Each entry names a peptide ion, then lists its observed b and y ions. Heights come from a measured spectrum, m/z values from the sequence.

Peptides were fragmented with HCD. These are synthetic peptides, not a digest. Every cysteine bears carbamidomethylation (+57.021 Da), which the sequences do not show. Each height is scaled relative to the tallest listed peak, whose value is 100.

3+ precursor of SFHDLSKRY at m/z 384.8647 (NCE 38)
182.081;30.0 = y1
277.158;4.9 = y4 2+
338.182;25.0 = y2
372.167;8.7 = b3
391.214;6.0 = y6 2+
459.743;39.5 = y7 2+
466.277;24.9 = y3
487.194;15.9 = b4
553.309;58.1 = y4
666.393;63.8 = y5
781.420;100.0 = y6

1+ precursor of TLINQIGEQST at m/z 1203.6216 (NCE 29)
120.066;1.0 = y1
207.098;1.4 = y2
215.139;32.7 = b2
328.223;26.0 = b3
335.156;9.5 = y3
442.266;28.9 = b4
464.199;2.3 = y4
521.220;8.0 = y5
570.325;100.0 = b5
634.304;41.7 = y6
683.409;60.7 = b6
740.430;9.6 = b7
762.363;11.8 = y7
869.473;18.0 = b8
876.406;10.9 = y8
989.490;3.0 = y9
997.531;10.2 = b9
1084.563;8.9 = b10

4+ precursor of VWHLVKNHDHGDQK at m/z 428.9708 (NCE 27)
147.113;9.7 = y1
224.114;4.6 = y4 2+
275.171;42.7 = y2
286.155;11.4 = b2
292.643;8.9 = y5 2+
350.156;1.8 = y6 2+
377.202;1.7 = b9 3+
390.198;1.7 = y3
418.686;5.4 = y7 2+
422.888;4.3 = b10 3+
423.214;25.3 = b3
430.890;4.1 = y11 3+
447.220;17.4 = y4
475.707;6.7 = y8 2+
476.576;86.1 = y12 3+
480.237;30.2 = b12 3+
536.298;6.0 = b4
538.603;100.0 = y13 3+
539.755;11.9 = y9 2+
565.299;5.1 = b9 2+
584.279;21.0 = y5
589.289;14.7 = y10 2+
645.831;36.5 = y11 2+
699.306;6.0 = y6
714.361;9.9 = y12 2+
719.852;1.9 = b12 2+
836.365;1.8 = y7
950.407;1.3 = y8